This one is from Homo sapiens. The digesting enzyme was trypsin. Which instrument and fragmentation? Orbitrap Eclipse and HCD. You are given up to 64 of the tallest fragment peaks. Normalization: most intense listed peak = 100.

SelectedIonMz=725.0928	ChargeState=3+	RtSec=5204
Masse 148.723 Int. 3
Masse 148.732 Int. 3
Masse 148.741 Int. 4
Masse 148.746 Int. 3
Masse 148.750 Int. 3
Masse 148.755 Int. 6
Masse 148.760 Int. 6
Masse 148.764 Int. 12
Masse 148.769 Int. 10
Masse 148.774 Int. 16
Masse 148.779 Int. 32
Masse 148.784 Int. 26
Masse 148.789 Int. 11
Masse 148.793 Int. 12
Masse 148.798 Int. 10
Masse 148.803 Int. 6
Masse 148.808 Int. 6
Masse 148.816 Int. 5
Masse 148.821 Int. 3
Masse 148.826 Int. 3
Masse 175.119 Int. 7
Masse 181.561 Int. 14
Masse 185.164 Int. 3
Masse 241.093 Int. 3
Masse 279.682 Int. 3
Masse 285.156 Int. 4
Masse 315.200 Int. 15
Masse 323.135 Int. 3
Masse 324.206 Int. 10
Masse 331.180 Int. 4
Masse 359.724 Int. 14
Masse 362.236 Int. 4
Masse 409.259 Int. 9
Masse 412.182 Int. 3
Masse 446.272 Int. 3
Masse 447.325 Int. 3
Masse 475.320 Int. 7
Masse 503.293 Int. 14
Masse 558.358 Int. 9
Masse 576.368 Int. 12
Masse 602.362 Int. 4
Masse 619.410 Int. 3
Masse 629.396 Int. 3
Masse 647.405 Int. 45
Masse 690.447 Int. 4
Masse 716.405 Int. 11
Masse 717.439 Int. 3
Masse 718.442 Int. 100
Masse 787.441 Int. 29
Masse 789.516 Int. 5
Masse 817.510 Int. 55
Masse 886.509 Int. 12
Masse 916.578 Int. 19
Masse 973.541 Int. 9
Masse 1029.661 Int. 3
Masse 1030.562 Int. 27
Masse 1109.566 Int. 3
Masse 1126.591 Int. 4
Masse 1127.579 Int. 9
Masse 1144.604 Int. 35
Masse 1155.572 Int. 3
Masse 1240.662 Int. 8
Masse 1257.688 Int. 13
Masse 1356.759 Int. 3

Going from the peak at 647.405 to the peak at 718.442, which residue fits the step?
That is a gap of 71.037, so it matches alanine (A) (residue mass 71.037).

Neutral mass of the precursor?
The value is 2172.257 Da, the product of (m/z − 1.00728) and 3.

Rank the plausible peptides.
[TMTpro]-GITAAVVINGSVANVGGTLR
Confidence: 99%

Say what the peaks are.
175.119: y1
446.272: y4
503.293: y5
602.362: y6
716.405: y7
787.441: y8
886.509: y9
973.541: y10
1030.562: y11
1144.604: y12
1257.688: y13
1356.759: y14
362.236: b1
475.320: b2
576.368: b3
647.405: b4
718.442: b5
817.510: b6
916.578: b7
1029.661: b8
1126.591: y12-H2O
1127.579: y12-NH3
1240.662: y13-NH3
558.358: b3-H2O
629.396: b4-H2O
447.325: a2
619.410: a4
690.447: a5
789.516: a6
285.156: int. ING

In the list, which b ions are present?
b1, b2, b3, b4, b5, b6, b7 and b8.